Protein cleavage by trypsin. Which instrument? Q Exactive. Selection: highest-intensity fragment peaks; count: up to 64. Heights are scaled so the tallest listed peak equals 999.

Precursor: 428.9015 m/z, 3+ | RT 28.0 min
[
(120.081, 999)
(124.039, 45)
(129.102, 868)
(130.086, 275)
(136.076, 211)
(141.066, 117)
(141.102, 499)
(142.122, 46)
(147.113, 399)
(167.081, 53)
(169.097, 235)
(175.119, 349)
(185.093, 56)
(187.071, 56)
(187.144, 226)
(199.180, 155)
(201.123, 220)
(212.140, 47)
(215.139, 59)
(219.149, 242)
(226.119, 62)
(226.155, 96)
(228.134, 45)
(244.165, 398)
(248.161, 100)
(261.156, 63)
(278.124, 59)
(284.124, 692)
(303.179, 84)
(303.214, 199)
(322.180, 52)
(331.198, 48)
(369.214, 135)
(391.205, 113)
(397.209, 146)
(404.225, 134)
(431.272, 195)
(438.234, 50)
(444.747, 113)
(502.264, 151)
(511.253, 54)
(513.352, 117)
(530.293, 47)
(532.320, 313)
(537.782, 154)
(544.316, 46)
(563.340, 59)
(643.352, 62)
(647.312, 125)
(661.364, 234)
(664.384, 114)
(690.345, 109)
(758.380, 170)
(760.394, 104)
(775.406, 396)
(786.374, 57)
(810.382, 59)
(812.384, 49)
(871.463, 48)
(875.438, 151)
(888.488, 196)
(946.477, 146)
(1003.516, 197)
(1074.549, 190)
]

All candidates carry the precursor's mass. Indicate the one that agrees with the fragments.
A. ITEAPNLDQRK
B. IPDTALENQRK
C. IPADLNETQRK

It's C: IPADLNETQRK.

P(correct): 0.99
Fragment matches:
mz,ion
129.102,y1-H2O
130.086,y1-NH3
147.113,y1
284.124,internal-PAD
303.214,y2
322.180,y5-H2O++
369.214,a4
391.205,y10+++
397.209,b4
431.272,y3
444.747,y7++
502.264,y8++
511.253,internal-PADLN
532.320,y4
537.782,y9++
643.352,y5-H2O
661.364,y5
758.380,y6-NH3
775.406,y6
871.463,y7-NH3
888.488,y7
1003.516,y8
1074.549,y9